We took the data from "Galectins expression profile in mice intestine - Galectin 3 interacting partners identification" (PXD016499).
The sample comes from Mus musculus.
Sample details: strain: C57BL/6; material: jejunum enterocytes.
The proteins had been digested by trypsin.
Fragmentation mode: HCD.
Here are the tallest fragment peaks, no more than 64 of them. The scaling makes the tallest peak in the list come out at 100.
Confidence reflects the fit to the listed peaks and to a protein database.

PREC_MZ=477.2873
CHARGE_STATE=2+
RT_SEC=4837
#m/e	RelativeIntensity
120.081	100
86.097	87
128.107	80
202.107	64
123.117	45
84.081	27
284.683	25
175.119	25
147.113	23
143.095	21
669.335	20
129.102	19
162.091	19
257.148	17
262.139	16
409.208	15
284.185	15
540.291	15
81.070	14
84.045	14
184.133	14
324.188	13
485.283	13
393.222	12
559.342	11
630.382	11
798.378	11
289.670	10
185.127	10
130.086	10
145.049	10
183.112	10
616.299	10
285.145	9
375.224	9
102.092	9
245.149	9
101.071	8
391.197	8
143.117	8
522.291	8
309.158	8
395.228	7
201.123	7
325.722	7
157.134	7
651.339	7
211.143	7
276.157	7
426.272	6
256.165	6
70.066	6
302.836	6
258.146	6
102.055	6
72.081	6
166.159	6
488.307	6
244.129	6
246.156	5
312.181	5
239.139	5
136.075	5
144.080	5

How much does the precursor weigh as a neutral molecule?
Evaluating 2 × (m/z − 1.00728) gives 952.560 Da.

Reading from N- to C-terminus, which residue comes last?
Lysine, i.e. K.

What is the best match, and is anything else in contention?
(-17.03)-QVLAAIVEK
Match confidence: very high
Close rivals: none found

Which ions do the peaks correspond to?
72.081 [immonium V], 84.045 [a1], 84.081 [immonium K-17], 86.097 [immonium L/I], 101.071 [immonium Q], 102.055 [immonium E], 129.102 [y1-18], 130.086 [y1-17], 147.113 [y1], 183.112 [a2], 256.165 [internal LAA], 258.146 [y2-18], 276.157 [y2], 324.188 [b3], 375.224 [y3], 395.228 [b4], 488.307 [y4], 559.342 [y5], 630.382 [y6]

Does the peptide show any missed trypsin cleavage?
Missed sites: 0.

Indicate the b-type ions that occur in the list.
b3 and b4.